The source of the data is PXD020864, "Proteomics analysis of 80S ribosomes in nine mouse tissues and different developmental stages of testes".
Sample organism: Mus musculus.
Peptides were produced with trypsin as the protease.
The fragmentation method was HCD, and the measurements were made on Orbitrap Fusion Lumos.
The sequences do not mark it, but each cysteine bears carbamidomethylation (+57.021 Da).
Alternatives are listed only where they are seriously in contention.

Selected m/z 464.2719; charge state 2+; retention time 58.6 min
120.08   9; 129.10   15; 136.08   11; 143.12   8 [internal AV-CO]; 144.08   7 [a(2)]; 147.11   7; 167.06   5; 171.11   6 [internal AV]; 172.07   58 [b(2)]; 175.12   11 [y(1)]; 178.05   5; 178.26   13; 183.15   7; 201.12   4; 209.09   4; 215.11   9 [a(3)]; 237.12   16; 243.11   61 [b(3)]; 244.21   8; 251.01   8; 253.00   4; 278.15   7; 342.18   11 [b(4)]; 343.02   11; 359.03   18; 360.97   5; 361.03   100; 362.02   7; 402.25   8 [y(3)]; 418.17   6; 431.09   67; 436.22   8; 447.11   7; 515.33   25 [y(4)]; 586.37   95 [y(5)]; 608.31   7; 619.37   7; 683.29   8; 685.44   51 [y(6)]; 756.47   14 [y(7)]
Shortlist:
  [Carbamyl]-GAAVALNIR [probable]
Mods: carbamylation on the N-terminus | Formula: C39H70N14O12 | Theoretical neutral mass: 926.5298 Da | Precursor mass error: -0.6 ppm | Bond coverage: 6 of 8 | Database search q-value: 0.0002 | Residues the ladder does not order: G1-A2, N7-I8